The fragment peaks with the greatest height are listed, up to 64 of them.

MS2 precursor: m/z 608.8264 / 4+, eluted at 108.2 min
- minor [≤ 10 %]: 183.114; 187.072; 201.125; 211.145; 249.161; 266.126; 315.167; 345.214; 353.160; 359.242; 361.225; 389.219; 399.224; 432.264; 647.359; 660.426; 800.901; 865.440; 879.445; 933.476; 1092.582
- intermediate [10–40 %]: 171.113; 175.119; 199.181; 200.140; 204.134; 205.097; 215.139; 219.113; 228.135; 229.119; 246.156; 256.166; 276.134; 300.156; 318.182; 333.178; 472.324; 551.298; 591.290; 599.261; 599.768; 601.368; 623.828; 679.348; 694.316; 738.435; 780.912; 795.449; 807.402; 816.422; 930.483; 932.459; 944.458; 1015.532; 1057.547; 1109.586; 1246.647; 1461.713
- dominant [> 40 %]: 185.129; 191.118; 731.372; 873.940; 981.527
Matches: {"LAAFGLLDAVSQHQWGHELIAR": "confident, 99%"}
Molecular formula: C111H170N32O30
Calculated monoisotopic mass: 2431.2761 Da
Protein: 26S proteasome non-ATPase regulatory subunit 5 (A0A8R2APU6)
Species: Bombyx mori
Order taken from the database: L1-A2, G5-L6, S11-Q12
Identified fragments:
175.119: y1
246.156: y2
359.242: y3
472.324: y4
601.368: y5
738.435: y6
795.449: y7
981.527: y8
1109.586: y9
1246.647: y10
623.828: y10++
731.372: y12++
780.912: y13++
816.422: y14++
873.940: y15++
930.483: y16++
1015.532: y18++
185.129: b2
256.166: b3
389.219: y7-H2O++
679.348: y11-NH3++
171.113: internal GL
187.072: internal DA
191.118: internal AF-CO
201.125: internal LD-CO
205.097: internal FG
219.113: internal AF
229.119: internal LD
266.126: internal QH
276.134: internal AFG
300.156: internal LDA
315.167: internal VSQ
318.182: internal FGL
353.160: internal SQH
399.224: internal GLLD

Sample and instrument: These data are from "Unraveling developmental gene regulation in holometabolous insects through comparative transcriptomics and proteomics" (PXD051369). Sample source (organism): Bombyx mori. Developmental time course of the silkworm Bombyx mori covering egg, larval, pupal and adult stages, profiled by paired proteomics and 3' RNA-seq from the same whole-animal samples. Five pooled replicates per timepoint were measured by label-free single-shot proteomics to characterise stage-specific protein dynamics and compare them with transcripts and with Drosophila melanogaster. The sample: material: whole animal; time: egg, freshly laid (white); stage: egg. enzyme=trypsin. MS/MS on Orbitrap Exploris 480, fragmentation by HCD.